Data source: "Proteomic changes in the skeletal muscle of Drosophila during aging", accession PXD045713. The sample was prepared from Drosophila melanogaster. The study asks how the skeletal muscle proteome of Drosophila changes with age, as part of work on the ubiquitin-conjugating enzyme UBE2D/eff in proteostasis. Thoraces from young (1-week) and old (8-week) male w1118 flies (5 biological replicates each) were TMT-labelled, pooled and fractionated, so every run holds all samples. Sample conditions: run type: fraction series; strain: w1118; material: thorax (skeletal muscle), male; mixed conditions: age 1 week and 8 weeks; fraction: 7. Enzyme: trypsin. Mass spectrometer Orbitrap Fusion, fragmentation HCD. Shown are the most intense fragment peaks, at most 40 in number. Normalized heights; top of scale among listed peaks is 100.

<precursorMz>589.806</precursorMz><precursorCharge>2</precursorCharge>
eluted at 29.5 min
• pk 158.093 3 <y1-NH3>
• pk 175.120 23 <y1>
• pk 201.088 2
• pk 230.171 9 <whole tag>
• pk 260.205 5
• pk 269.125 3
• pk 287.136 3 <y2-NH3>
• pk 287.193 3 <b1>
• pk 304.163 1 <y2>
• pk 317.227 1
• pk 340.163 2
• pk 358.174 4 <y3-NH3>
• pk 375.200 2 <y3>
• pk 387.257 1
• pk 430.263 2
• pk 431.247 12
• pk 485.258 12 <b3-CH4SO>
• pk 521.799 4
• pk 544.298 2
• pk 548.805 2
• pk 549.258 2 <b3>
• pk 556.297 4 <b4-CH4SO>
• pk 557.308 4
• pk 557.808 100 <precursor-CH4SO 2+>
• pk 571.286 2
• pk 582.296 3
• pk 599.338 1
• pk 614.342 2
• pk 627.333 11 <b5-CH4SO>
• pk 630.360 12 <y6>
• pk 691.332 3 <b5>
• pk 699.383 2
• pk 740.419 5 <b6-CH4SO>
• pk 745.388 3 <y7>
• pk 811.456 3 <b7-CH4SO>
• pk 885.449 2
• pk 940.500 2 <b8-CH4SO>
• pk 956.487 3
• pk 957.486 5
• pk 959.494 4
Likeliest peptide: [+229.1629]-GM[+15.9949]DAALAER (confident)
Molecular formula: C45[13C]4H84N13[15N]O17S
Theoretical neutral mass: 1177.5964 Da
Intensity explained: 76%
Cleavages seen: 7 of 8
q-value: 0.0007
Measured neutral mass: 1177.597 Da